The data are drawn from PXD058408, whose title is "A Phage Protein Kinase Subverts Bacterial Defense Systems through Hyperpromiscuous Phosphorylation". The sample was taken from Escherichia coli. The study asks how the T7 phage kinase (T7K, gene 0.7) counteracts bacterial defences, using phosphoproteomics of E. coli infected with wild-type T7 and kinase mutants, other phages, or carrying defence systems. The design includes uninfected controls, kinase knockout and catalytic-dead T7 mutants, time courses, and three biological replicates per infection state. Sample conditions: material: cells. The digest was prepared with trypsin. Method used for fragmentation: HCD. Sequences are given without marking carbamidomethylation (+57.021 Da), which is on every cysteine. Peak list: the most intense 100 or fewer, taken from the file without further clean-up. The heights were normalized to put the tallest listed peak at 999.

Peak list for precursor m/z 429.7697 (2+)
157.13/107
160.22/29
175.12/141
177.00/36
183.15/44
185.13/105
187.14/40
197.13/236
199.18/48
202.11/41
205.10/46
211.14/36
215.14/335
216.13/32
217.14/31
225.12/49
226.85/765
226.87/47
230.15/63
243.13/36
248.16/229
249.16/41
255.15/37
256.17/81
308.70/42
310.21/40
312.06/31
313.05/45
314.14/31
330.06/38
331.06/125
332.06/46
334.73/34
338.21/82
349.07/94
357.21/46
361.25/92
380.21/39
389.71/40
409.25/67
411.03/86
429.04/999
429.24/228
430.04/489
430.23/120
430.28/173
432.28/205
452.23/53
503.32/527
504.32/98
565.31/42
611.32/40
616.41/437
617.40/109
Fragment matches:
y2 +TK	248.16
y3 +L	361.25
y4 +A	432.28
y5 +A	503.32
y6 +I	616.41
y6++	308.70
b2 +EI	243.13
y2-H2O	230.15
b2-H2O	225.12
b3-H2O	338.21
b4-H2O	409.25
a2	215.14
internal-IA-CO	157.13
internal-IA	185.13
internal-IAA	256.17
internal-AALT	357.21
y2 isotope	249.16
y5 isotope	504.32
y6 isotope	617.40
Candidate: EIIAALTK - very strong
Modifications: none
Formula: C39H71N9O12
Calculated monoisotopic mass: 857.5222 Da
Mass error: +3.1 ppm
Backbone bonds with an ion: 5 of 7
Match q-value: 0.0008
Residues whose order the peaks leave open: E1-I2, T7-K8